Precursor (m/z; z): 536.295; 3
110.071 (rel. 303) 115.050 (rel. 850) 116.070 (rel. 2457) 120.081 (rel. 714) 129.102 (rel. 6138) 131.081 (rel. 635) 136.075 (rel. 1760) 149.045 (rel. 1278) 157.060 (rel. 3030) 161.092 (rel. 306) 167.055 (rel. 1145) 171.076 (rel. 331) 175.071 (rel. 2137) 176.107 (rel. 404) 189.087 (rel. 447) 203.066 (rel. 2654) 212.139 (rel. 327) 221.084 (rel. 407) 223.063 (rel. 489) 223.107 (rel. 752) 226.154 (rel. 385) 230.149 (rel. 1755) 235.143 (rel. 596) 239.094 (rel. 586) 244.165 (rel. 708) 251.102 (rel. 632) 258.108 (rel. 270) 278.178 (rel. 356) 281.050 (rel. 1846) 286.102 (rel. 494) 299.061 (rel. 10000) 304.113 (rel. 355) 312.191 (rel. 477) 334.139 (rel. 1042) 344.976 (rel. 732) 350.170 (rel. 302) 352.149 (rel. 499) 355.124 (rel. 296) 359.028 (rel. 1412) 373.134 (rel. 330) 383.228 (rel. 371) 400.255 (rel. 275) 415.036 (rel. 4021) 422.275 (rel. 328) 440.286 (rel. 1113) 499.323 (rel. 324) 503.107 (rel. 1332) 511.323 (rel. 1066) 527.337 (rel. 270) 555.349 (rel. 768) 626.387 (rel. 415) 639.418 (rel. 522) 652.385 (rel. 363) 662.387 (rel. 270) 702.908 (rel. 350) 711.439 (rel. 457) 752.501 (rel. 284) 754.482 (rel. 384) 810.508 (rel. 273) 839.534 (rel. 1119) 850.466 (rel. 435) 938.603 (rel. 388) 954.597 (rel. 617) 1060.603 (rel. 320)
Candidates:
  SDTSYVSLKAPLTKP, 99%
Mods: none; Calculated mass: 1605.8614 Da; Matched intensity: 29%; Precursor neutral mass: 1605.863 Da; Stretches of unproven order: S1-D2, S4-Y5, S7-L8, P11-T13
Assigned peaks: y1 +P 116.07, y2 +K 244.17, y5 +PLT 555.35, y5++ 278.18, y6 +A 626.39, y7 +K 754.48, y9 +SL 954.60, y10++ +V 527.34, y12++ +SY 652.39, y13++ +T 702.91, b2 +SD 203.07, b3 +T 304.11, y2-H2O 226.15, y4-H2O 440.29, b3-H2O 286.10, b4-H2O 373.13, a2 175.07, internal-PLT 312.19, internal-TSY-H2O 334.14, internal-SYV 350.17, internal-TSY 352.15, internal-APLT 383.23, internal-SLKA 400.26, imm. Y 136.08

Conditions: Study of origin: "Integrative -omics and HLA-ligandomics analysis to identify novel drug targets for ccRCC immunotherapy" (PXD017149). Sample species: Homo sapiens. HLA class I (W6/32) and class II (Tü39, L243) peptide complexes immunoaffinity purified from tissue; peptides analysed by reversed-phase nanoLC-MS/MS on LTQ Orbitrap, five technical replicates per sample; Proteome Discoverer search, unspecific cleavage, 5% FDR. Sample conditions: material: tumor tissue; clinical group: clear cell renal cell carcinoma; extract: HLA class II peptides (Tü39 and L243 immunoprecipitation). No enzymatic digestion preceded the measurement of these peptides. Measured on LTQ Orbitrap (HCD).